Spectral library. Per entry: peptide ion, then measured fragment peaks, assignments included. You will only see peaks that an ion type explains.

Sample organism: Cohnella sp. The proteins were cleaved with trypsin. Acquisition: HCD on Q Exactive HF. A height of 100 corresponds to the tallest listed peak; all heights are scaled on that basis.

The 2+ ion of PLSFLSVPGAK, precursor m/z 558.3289
- 120.081   22 imm F
- 129.103   25 y1-18
- 130.086   7 y1-17
- 147.113   14 y1
- 155.082   4 internal PG
- 159.114   4 internal SV-28
- 183.150   100 a2
- 187.108   3 internal SV
- 201.124   9 y2-17
- 211.144   48 b2
- 218.152   4 y2
- 226.120   7 internal PGA
- 233.167   4 internal FL-28
- 235.109   6 internal SF
- 261.159   4 internal FL
- 275.173   3 y3
- 280.165   6 b3-18
- 298.177   20 b3
- 348.192   3 internal LSF
- 372.225   92 y4
- 427.234   7 b4-18
- 445.244   6 b4
- 471.294   6 y5
- 540.322   5 b5-18
- 549.321   8 precursor-18^2
- 671.411   16 y7
- 744.432   6 b7
- 818.481   13 y8
- 888.480   13 y9-17
- 905.511   64 y9
- 1018.593   16 y10
Match probability: 99%